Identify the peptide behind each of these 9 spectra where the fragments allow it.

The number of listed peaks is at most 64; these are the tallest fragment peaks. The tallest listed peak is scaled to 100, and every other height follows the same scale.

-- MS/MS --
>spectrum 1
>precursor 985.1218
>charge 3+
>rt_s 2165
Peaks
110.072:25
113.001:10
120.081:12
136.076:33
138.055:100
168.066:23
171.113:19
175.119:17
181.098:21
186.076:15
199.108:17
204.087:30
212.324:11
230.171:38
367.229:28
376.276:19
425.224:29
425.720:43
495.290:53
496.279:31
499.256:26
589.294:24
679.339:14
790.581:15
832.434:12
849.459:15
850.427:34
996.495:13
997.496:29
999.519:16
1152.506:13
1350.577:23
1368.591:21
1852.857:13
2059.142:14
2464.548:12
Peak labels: no ion series assigned
Best hit: not identified

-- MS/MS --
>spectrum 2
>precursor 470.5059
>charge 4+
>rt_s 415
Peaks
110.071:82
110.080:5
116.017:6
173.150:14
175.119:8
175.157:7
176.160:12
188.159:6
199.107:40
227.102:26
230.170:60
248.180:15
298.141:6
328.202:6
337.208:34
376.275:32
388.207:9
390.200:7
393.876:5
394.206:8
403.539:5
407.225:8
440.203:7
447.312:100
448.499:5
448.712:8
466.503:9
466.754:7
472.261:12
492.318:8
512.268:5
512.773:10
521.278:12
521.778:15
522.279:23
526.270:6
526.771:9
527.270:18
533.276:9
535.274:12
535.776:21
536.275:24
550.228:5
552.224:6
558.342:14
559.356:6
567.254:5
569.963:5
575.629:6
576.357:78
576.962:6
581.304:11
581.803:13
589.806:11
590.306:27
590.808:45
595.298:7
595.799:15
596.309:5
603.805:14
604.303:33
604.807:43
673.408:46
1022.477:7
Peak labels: no ion series assigned
Best hit: not identified

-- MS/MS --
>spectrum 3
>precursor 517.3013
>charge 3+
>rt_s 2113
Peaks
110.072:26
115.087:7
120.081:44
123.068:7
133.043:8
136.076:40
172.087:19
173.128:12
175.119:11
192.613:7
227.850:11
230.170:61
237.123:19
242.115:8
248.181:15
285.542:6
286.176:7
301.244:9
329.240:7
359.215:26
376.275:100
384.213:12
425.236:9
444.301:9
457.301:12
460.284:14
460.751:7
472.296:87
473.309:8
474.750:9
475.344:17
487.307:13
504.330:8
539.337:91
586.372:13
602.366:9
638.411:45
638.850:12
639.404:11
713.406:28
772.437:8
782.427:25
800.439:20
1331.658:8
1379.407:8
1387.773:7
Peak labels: no ion series assigned
Best hit: unidentified

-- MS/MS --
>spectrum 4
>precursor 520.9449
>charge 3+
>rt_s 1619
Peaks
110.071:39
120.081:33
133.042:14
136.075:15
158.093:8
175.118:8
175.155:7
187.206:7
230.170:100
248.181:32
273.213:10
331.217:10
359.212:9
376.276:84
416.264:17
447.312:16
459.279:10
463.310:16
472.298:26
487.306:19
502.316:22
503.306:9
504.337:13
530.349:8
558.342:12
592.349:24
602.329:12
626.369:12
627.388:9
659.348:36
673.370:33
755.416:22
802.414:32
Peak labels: no ion series assigned
Best hit: not identified

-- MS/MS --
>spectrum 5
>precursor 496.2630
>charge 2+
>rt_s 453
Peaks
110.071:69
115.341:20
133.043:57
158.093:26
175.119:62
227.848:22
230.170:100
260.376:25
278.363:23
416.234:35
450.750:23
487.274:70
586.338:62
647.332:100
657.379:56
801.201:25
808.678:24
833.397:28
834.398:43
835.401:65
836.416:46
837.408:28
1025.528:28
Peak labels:
y1	175.119
y6	647.332
b2	416.234
b3	487.274
b4	586.338
b5	657.379
y1-NH3	158.093
C(cam) immonium	133.043
intact tag	230.170
Best hit: (tmt)-DAAVAC(cam)R (prob. 90%)
Modifications: a TMT 6/10/11-plex tag on the N-terminus and carbamidomethylation on C6
Protein match: Soluble scavenger receptor cysteine-rich domain-containing protein SSC5D (SSC5D, A1L4H1)

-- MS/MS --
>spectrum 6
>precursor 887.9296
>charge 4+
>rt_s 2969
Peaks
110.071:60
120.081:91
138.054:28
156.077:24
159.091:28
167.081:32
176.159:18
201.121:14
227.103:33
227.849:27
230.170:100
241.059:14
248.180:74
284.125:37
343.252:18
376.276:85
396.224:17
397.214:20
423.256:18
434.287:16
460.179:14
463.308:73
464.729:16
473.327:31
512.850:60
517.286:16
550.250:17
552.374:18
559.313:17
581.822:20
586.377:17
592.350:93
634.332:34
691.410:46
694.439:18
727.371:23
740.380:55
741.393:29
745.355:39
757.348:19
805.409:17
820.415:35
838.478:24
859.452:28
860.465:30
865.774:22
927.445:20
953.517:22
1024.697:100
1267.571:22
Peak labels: no ion series assigned
Best hit: no reliable match

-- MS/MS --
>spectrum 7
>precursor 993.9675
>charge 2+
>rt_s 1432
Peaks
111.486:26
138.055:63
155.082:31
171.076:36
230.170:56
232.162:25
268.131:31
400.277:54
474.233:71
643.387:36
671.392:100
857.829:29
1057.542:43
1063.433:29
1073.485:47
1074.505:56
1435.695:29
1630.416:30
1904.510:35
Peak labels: no ion series assigned
Best hit: unidentified

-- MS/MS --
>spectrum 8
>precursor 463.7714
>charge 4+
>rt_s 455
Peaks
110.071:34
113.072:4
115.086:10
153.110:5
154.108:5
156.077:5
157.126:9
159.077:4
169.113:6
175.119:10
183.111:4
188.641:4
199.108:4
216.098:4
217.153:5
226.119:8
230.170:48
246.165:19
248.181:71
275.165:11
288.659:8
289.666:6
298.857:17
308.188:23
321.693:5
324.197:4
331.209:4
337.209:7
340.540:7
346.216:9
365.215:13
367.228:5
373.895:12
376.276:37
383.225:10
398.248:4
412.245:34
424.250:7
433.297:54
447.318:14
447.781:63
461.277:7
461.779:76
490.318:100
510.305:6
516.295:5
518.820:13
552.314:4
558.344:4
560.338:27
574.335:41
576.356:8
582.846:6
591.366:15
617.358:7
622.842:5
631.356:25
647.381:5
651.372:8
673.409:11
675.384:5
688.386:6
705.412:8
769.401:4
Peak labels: no ion series assigned
Best hit: none found

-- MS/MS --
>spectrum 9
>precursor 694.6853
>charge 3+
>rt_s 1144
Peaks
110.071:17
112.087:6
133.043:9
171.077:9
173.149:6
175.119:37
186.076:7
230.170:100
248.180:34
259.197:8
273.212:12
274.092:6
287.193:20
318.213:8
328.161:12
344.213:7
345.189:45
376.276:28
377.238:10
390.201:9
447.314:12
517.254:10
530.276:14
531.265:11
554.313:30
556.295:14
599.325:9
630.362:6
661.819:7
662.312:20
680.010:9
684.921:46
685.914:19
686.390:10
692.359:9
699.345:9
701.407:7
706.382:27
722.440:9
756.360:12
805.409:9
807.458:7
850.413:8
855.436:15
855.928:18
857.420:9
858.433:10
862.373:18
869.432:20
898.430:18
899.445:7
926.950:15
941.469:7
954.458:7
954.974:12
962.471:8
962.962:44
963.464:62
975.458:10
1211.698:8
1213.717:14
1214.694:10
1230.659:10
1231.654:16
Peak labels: no ion series assigned
Best hit: no confident match

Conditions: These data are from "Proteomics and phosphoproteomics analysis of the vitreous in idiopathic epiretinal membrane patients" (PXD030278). Taxon: Homo sapiens. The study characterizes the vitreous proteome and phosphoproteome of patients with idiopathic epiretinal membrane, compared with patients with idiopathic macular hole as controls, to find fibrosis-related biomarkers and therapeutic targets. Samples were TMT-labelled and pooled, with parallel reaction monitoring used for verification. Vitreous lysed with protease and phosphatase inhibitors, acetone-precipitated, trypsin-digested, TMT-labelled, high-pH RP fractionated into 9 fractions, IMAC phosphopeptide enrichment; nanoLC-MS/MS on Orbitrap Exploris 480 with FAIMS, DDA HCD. The sample: material: vitreous humor. Peptides were generated by digestion with trypsin. Mass spectrometer Orbitrap Exploris 480, fragmentation HCD.